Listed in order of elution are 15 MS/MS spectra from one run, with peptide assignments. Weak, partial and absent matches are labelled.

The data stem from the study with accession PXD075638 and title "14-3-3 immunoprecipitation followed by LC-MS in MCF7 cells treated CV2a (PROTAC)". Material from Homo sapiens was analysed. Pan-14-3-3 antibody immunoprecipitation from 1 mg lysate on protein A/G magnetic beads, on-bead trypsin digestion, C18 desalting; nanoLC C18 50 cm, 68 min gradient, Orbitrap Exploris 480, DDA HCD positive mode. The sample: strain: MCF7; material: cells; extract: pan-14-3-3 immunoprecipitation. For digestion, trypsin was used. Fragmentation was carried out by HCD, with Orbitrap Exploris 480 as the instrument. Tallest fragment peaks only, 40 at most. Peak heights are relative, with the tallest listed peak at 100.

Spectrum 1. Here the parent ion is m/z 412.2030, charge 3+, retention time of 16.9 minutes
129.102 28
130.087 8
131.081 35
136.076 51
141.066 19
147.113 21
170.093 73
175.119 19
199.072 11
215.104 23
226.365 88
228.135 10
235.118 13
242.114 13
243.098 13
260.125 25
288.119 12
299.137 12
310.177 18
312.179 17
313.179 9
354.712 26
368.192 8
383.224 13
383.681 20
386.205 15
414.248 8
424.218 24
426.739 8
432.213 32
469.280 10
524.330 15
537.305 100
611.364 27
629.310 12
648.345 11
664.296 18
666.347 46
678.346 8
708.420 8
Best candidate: EELPHC[+57.0215]PAGPK
ID confidence: 90%
Species: Homo sapiens; Order not shown by the fragments: E1-L3, P7-P10
Labelled peaks: 432.213 is y8++, 129.102 is y1-H2O, 147.113 is y1, 383.681 is y7++, 629.310 is y6, 469.280 is y5, 130.087 is y1-NH3

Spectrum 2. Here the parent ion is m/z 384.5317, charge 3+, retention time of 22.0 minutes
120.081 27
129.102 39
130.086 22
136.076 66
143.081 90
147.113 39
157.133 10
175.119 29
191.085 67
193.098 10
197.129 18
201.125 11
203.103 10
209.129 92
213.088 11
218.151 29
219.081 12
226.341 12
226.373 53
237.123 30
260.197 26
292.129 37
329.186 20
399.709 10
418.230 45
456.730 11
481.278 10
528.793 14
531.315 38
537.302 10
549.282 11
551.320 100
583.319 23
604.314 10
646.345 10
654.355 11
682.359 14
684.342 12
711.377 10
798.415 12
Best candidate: AAPDLGSHLDR
ID confidence: 90%
Species: Homo sapiens; Order not shown by the fragments: D4-L5, G6-D10
Labelled peaks: 143.081 is b2, 175.119 is y1, 684.342 is y6, 456.730 is y8++

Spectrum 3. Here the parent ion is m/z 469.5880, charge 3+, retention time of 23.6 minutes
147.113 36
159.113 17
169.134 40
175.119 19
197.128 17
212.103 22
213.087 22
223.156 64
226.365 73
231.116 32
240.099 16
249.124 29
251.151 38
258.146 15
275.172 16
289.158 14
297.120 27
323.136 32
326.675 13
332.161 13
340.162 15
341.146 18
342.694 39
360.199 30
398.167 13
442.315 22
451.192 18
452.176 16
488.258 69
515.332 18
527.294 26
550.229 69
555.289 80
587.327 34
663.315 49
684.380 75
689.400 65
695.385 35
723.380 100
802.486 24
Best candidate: DRPSVPAPVQAGGR
ID confidence: 99%
Species: Homo sapiens; Order not shown by the fragments: D1-V5, A11-G13
Labelled peaks: 723.380 is b7, 555.289 is b5, 684.380 is y7, 488.258 is y5, 342.694 is y7++, 695.385 is a7, 587.327 is y6, 360.199 is y4, 527.294 is a5, 175.119 is y1, 326.675 is b6++

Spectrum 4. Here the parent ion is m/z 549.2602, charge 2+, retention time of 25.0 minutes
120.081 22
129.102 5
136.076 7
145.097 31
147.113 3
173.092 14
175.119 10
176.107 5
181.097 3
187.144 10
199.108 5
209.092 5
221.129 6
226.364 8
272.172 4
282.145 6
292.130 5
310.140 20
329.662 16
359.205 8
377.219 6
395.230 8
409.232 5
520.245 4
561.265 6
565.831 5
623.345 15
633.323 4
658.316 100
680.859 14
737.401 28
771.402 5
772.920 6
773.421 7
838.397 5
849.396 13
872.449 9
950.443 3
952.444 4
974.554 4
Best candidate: FTSELEESR
ID confidence: 90%
Species: Homo sapiens; Order not shown by the fragments: S3-E4, L5-S8
Labelled peaks: 120.081 is imm. F, 849.396 is y7, 175.119 is y1, 221.129 is a2, 633.323 is y5, 950.443 is y8
Probably co-isolated: EPTLPSDSPR (2+, m/z 549.77): 272.172 is y2, 359.205 is y3, 561.265 is y5, 658.316 is y6, 771.402 is y7, 872.449 is y8

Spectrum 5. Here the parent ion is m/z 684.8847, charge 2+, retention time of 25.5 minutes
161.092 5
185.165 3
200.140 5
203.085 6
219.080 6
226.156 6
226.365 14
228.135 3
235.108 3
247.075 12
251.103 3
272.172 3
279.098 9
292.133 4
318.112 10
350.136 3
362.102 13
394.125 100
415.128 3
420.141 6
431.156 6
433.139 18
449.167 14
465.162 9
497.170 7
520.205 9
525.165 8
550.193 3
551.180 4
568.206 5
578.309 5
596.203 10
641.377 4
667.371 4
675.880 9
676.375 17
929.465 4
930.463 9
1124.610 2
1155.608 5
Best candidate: QVLQTELERPR
ID confidence: 60%
Labelled peaks: 676.375 is precursor-NH3++, 675.880 is precursor-H2O++, 200.140 is a2, 228.135 is b2, 272.172 is y2, 1124.610 is y9-NH3

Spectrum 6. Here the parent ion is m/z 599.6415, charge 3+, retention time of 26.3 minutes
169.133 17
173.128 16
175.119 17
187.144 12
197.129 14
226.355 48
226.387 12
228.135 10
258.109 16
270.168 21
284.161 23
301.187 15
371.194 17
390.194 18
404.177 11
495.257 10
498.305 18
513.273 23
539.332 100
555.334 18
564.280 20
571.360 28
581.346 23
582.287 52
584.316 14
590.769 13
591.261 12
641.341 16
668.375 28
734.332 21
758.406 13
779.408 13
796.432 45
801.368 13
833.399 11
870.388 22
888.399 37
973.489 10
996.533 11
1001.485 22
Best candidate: RPTSAAGC[+57.0215]SLQEPGPLR
ID confidence: 99%
Species: Homo sapiens; Order not shown by the fragments: R1-A6, P13-L16
Labelled peaks: 539.332 is y5, 796.432 is y7, 888.399 is b9, 668.375 is y6, 870.388 is b9-H2O, 1001.485 is b10, 270.168 is y5++, 175.119 is y1, 371.194 is internal LQE, 258.109 is internal QE, 641.341 is b7, 584.316 is b6, 801.368 is b8, 779.408 is y7-NH3, 973.489 is a10

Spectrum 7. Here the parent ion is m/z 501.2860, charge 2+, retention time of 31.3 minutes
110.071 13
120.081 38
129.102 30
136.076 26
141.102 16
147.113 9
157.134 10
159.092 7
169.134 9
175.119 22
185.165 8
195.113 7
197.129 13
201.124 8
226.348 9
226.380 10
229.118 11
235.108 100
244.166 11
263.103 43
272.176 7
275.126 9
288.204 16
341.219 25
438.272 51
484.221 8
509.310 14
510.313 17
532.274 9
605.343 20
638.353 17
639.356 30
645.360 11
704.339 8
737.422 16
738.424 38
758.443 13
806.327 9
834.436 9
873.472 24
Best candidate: KDLLEIDR
ID confidence: 90%
Species: Homo sapiens; Order not shown by the fragments: E5-D7
Labelled peaks: 873.472 is y7, 175.119 is y1, 758.443 is y6, 645.360 is y5, 532.274 is y4
Probably co-isolated: DFVEAPPPK (2+, m/z 500.26): 147.113 is y1, 244.166 is y2, 263.103 is b2, 341.219 is y3, 438.272 is y4, 509.310 is y5, 638.353 is y6, 737.422 is y7

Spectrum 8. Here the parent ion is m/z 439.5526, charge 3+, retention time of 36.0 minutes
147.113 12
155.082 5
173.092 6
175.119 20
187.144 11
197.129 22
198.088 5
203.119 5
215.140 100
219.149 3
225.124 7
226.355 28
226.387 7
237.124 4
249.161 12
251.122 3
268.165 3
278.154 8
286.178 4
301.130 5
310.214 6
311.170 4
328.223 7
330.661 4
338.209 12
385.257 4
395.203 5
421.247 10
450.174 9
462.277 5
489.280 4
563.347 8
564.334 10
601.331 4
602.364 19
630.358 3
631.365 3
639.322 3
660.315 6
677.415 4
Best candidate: YHLGVSPLC[+57.0215]DR
ID confidence: 90%
Species: Homo sapiens; Order not shown by the fragments: Y1-H2, L3-S6, P7-L8, C9-D10
Labelled peaks: 175.119 is y1, 450.174 is y3, 660.315 is y5, 301.130 is b2, 330.661 is y5++, 639.322 is b6-H2O

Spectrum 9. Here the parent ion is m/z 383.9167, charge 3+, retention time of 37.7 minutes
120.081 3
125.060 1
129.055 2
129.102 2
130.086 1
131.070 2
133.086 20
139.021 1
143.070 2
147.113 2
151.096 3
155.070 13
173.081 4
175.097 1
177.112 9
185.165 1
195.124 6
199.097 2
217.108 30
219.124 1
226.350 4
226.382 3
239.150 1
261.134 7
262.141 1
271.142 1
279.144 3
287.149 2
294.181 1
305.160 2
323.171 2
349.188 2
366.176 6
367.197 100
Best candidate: VIRPPLLVDK
ID confidence: 60%
Labelled peaks: 129.102 is y1-H2O, 147.113 is y1, 262.141 is y2, 130.086 is y1-NH3, 185.165 is a2

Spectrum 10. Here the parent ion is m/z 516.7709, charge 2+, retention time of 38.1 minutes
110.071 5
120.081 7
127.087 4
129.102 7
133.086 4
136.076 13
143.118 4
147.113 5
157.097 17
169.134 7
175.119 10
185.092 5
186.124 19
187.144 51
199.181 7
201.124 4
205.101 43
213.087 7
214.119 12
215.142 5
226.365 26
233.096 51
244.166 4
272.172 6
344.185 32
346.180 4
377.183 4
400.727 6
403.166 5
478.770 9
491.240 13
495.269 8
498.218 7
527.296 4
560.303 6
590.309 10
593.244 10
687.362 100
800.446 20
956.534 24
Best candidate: TMLPVGC[+57.0215]VR
ID confidence: 99%
Species: Homo sapiens; Order not shown by the fragments: T1-M2, G6-V8
Labelled peaks: 687.362 is y6, 233.096 is b2, 205.101 is a2, 344.185 is y6++, 800.446 is y7, 157.097 is internal VG, 491.240 is y4, 175.119 is y1, 590.309 is y5, 129.102 is internal VG-CO, 400.727 is y7++, 346.180 is b3

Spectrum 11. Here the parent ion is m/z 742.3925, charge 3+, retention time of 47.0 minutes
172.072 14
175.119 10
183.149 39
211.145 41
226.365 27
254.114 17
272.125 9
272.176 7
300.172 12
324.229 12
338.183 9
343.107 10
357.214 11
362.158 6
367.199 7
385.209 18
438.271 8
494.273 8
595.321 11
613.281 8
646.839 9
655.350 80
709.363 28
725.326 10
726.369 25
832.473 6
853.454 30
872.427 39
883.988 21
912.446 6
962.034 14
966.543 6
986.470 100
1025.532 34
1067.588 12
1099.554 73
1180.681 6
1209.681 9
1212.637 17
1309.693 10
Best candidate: GNMGVSSGLELLTLPHGHHLR
ID confidence: 90%
Species: Homo sapiens; Order not shown by the fragments: G1-N2, G4-V5, S6-L11, P15-L20
Labelled peaks: 853.454 is y7, 883.988 is y16++, 172.072 is b2, 962.034 is y18++, 1067.588 is y9, 343.107 is b4-NH3, 175.119 is y1, 1180.681 is y10, 966.543 is y8
Probably co-isolated: SSPLLNYNTGVYR (2+, m/z 742.38): 272.125 is b3, 338.183 is y2, 385.209 is b4, 494.273 is y4, 595.321 is y5, 709.363 is y6, 872.427 is y7, 986.470 is y8, 1099.554 is y9, 1212.637 is y10, 1309.693 is y11

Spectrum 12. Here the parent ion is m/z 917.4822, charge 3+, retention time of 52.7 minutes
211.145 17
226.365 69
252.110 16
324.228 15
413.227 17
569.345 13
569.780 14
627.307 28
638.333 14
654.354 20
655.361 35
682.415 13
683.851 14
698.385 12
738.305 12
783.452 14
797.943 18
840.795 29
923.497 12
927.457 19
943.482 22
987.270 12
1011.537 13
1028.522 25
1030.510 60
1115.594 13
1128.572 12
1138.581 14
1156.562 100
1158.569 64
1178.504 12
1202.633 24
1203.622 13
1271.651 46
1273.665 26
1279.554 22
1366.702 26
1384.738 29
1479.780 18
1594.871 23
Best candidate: RLEGIENDTQPILLQSC[+57.0215]TGLVTHR
ID confidence: 99%
Species: Homo sapiens; Order not shown by the fragments: R1-I5, N7-D8, T9-Q10, T18-V21, T22-R24
Labelled peaks: 1156.562 is b10, 1158.569 is y10, 1030.510 is y9, 1271.651 is y11, 1384.738 is y12, 627.307 is b11++, 1366.702 is b12, 1594.871 is y14, 943.482 is y8, 927.457 is b8, 797.943 is y14++, 1479.780 is b13, 413.227 is y3, 211.145 is internal PI, 324.228 is internal PIL, 683.851 is b12++, 783.452 is y7, 569.780 is b10-H2O++, 569.345 is b5, 1128.572 is a10, 698.385 is b6

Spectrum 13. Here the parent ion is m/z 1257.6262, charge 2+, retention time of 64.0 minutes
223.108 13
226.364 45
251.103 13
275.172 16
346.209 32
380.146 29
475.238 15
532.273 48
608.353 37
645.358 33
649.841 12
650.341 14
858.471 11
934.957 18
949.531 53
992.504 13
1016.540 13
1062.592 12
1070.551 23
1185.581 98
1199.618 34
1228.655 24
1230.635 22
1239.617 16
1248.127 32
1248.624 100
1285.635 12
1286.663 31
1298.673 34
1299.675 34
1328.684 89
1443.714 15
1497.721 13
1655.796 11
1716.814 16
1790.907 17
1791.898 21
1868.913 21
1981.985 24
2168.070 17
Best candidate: IISDLQQSC[+57.0215]EYDIPMLPHVQK
ID confidence: 60%
Labelled peaks: 1248.624 is precursor-H2O++, 949.531 is y8, 608.353 is y5, 1716.814 is y14, 275.172 is y2

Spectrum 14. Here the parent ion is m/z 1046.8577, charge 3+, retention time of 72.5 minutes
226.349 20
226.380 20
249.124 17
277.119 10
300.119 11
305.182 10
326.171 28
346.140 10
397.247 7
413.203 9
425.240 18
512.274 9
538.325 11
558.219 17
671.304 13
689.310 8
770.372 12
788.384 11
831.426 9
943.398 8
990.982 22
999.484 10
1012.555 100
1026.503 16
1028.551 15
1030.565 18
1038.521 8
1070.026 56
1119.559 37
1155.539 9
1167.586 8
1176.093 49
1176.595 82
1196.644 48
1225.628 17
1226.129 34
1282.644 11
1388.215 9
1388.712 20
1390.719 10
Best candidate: EFSPDLVLVSAGFDAAEGHPAPLGGYHVSAK
ID confidence: 90%
Species: Homo sapiens; Order not shown by the fragments: E1-F2, P4-L6, G12-D14, A15-E17, G18-H19, P20-A21, P22-V28, S29-K31
Labelled peaks: 1176.595 is y24++ iso1, 1070.026 is y22++, 1176.093 is y24++, 1196.644 is y12, 1119.559 is y23++, 1226.129 is y25++ iso1, 326.171 is internal PDL, 990.982 is y20++, 1388.712 is y28++ iso1, 425.240 is internal PDLV, 1225.628 is y25++, 558.219 is b5-H2O, 249.124 is a2, 1026.503 is y21++, 1028.551 is y10, 671.304 is b6-H2O, 770.372 is b7-H2O, 300.119 is internal SPD, 538.325 is internal PDLVL, 788.384 is b7, 305.182 is y3, 1390.719 is y14, 277.119 is b2, 346.140 is b3-H2O, 413.203 is internal SPDL, 1388.215 is y28++, 831.426 is y17++, 689.310 is b6, 1167.586 is y24-NH3++

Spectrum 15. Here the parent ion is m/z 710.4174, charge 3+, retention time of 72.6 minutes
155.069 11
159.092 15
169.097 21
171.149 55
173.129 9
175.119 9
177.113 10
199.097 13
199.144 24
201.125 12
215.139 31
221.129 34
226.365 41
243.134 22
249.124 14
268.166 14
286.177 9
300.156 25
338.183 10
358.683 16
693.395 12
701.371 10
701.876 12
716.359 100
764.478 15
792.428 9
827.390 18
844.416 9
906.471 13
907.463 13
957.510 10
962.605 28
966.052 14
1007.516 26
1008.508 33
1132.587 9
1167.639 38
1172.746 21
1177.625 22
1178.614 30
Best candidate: VVSLLLSHLPLLQPGNTEAK
ID confidence: 90%
Species: Homo sapiens; Order not shown by the fragments: L4-L9, P10-L11, P14-K20
Labelled peaks: 716.359 is y7, 171.149 is a2, 1167.639 is y11, 962.605 is b9, 199.144 is b2, 1172.746 is b11, 827.390 is y8-NH3, 358.683 is y7++, 966.052 is y18++, 268.166 is b3-H2O, 201.125 is y2-NH3, 957.510 is y9, 338.183 is internal LSH, 286.177 is b3, 844.416 is y8
Probably co-isolated: LEGLTDEINFLR (2+, m/z 710.38): 175.119 is y1, 243.134 is b2, 300.156 is b3, 906.471 is y7, 1007.516 is y8, 1177.625 is y10